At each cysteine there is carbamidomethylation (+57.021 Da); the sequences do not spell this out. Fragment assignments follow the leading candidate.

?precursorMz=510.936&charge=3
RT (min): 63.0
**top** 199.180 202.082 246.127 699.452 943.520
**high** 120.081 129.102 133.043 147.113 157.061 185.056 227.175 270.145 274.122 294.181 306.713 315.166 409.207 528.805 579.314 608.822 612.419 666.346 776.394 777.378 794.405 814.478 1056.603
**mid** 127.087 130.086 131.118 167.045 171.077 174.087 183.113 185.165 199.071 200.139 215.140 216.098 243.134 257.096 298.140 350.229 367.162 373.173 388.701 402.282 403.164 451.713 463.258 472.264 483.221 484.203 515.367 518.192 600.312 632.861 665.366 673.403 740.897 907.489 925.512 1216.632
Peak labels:
147.113	y1
402.282	y3
515.367	y4
612.419	y5
306.713	y5²⁺
699.452	y6
350.229	y6²⁺
814.478	y7
943.520	y8
472.264	y8²⁺
1056.603	y9
528.805	y9²⁺
1216.632	y10
608.822	y10²⁺
665.366	y11²⁺
202.082	b2
315.166	b3
129.102	y1-H2O
130.086	y1-NH3
925.512	y8-H2O
463.258	y8-H2O²⁺
600.312	y10-NH3²⁺
185.056	b2-NH3
298.140	b3-NH3
174.087	a2
215.140	int(LE-CO)
243.134	int(LE)
246.127	int(IC-CO)
274.122	int(IC)
403.164	int(CLE)
518.192	int(CLED)
133.043	C(cam) immonium
Candidate: SNICLEDSPIRVK 99%
Mods: only the fixed ones | Elemental formula: C64H111N19O22S | Matched intensity: 55% | Cleavages seen: 10 of 12 | Species: Trichoplusia ni | Neutral mass: 1529.786 Da | Residues whose order the peaks leave open: S1-N2, R11-V12

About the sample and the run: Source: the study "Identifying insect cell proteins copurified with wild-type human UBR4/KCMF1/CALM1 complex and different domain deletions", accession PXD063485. Species of origin: Trichoplusia ni. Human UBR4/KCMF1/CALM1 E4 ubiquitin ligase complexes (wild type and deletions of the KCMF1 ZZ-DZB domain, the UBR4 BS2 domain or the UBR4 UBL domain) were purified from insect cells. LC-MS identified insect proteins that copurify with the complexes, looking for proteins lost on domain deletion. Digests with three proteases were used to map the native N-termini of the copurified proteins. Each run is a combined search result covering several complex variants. Conditions of this sample: strain: High Five cells; material: purified recombinant human UBR4/KCMF1/CALM1 complex with copurified insect proteins; extract: HisTrap affinity and size-exclusion purification. The digest was prepared with trypsin. Note that the data were acquired on Orbitrap Exploris 480 with HCD fragmentation.